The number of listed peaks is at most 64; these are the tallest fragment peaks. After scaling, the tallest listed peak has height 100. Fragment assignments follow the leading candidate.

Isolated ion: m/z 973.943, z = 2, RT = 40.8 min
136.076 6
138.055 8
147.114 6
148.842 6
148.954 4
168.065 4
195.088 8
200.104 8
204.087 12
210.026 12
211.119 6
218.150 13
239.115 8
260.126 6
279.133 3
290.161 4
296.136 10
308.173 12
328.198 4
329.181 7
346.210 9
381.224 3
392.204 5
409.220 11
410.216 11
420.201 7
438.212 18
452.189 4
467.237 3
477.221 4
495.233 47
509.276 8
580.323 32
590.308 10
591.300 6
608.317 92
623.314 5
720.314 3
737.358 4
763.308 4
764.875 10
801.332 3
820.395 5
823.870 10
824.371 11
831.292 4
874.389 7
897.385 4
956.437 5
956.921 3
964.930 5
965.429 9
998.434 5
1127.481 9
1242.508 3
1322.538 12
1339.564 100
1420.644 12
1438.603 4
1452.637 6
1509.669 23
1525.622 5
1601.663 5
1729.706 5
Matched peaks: 147.114 y1 +K | 218.150 y2 +A | 346.210 y3 +Q | 509.276 y4 +Y | 623.314 y5 +N | 737.358 y6 +N | 897.385 y7 +C(cam) | 998.434 y8 +T | 1127.481 y9 +E | 1242.508 y10 +D | 1339.564 y11 +P | 1452.637 y12 +I | 1509.669 y13 +G | 823.870 y14^2+ +H | 874.389 y15^2+ +T | 200.104 b2 +AQ | 438.212 b4 +TH | 495.233 b5 +G | 608.317 b6 +I | 820.395 b8 +PD | 1438.603 b13 | 1601.663 b14 +Y | 801.332 b14^2+ | 1729.706 b15 +Q | 328.198 y3-H2O | 329.181 y3-NH3 | 1322.538 y11-NH3 | 420.201 b4-H2O | 477.221 b5-H2O | 590.308 b6-H2O | 410.216 a4 | 467.237 a5 | 580.323 a6 | 964.930 prec-H2O^2+ | 965.429 prec-NH3^2+ | 195.088 internal HG | 211.119 internal TH-CO | 239.115 internal TH | 296.136 internal THG | 308.173 internal HGI | 409.220 internal THGI | 136.076 immonium Y | 824.371 y14^2+ isotope
Matches: {"AQTHGIPDETC(cam)NNYQAK": "very strong, 99%"}
Modifications: carbamidomethylation on C11
Share of listed intensity explained: 83%
Bond coverage: 15 of 16
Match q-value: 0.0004
Neutral mass: 1945.871 Da

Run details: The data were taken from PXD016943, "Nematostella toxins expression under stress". In terms of species, the sample is from Nematostella vectensis. Sample conditions: material: whole polyps (3 females pooled); strain: North Carolina population; treatment: control (20 °C, normal conditions). The sample was digested using trypsin. Instrument = Q Exactive; fragmentation = HCD.